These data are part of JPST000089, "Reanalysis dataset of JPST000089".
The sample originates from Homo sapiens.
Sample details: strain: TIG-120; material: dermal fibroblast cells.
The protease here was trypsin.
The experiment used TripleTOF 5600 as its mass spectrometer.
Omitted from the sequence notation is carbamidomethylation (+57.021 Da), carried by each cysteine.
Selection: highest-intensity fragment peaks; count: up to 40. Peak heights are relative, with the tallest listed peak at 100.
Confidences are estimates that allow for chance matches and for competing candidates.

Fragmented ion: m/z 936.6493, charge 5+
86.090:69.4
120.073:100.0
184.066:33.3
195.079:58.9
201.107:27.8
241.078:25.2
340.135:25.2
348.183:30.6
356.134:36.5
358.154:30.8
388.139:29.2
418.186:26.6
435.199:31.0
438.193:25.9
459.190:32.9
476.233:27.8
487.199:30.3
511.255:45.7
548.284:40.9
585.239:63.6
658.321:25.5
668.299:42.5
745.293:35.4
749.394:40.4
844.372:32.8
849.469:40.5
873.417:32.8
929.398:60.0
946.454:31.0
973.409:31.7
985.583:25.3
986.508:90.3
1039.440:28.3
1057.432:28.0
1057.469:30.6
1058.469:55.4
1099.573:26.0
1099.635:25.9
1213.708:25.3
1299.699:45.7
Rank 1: PEETQTQDQPMEEEEVETFAFQAEIAQLMSLIINTFYSNK [low, 60%]
Assignments:
86.090:69.4 "none"
120.073:100.0 "none"
184.066:33.3 "none"
195.079:58.9 "none"
201.107:27.8 "none"
241.078:25.2 "none"
340.135:25.2 "none"
348.183:30.6 "y3"
356.134:36.5 "none"
358.154:30.8 "none"
388.139:29.2 "internal EEE"
418.186:26.6 "none"
435.199:31.0 "none"
438.193:25.9 "none"
459.190:32.9 "none"
476.233:27.8 "none"
487.199:30.3 "none"
511.255:45.7 "y4"
548.284:40.9 "none"
585.239:63.6 "none"
658.321:25.5 "y5"
668.299:42.5 "b6-H2O"
745.293:35.4 "none"
749.394:40.4 "none"
844.372:32.8 "none"
849.469:40.5 "none"
873.417:32.8 "y7"
929.398:60.0 "b8"
946.454:31.0 "none"
973.409:31.7 "none"
985.583:25.3 "none"
986.508:90.3 "y8"
1039.440:28.3 "b9-H2O"
1057.432:28.0 "b9"
1057.469:30.6 "none"
1058.469:55.4 "none"
1099.573:26.0 "y9"
1099.635:25.9 "none"
1213.708:25.3 "none"
1299.699:45.7 "y11"